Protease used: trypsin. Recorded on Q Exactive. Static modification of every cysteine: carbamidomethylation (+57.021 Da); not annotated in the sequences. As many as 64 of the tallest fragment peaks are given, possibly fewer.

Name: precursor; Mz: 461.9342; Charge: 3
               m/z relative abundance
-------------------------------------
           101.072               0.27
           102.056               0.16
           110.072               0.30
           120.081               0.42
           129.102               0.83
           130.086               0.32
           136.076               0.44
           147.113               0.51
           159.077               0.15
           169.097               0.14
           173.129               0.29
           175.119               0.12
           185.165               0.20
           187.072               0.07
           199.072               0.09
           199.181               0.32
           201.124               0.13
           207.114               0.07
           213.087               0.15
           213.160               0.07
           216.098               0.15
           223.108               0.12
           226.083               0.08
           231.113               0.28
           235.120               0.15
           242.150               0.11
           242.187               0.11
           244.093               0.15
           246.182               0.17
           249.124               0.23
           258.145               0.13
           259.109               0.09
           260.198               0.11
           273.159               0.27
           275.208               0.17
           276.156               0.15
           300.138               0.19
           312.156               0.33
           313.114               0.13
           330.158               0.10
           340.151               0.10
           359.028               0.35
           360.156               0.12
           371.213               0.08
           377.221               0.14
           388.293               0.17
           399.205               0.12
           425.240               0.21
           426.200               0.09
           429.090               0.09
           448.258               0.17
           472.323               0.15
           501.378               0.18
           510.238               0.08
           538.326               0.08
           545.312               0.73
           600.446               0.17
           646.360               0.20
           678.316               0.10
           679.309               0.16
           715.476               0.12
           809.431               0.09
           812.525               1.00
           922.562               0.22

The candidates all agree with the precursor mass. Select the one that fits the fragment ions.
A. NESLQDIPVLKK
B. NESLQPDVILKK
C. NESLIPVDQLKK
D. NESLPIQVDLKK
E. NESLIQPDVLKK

B (NESLQPDVILKK).

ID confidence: 0.99
Peak assignments:
* 101.072 = imm. Q
* 102.056 = imm. E
* 129.102 = y1-H2O
* 130.086 = y1-NH3
* 147.113 = y1
* 216.098 = a2
* 226.083 = b2-H2O
* 244.093 = b2
* 275.208 = y2
* 312.156 = int PDV
* 313.114 = b3-H2O
* 388.293 = y3
* 425.240 = int PDVI
* 426.200 = b4-H2O
* 501.378 = y4
* 538.326 = int PDVIL
* 600.446 = y5
* 715.476 = y6
* 812.525 = y7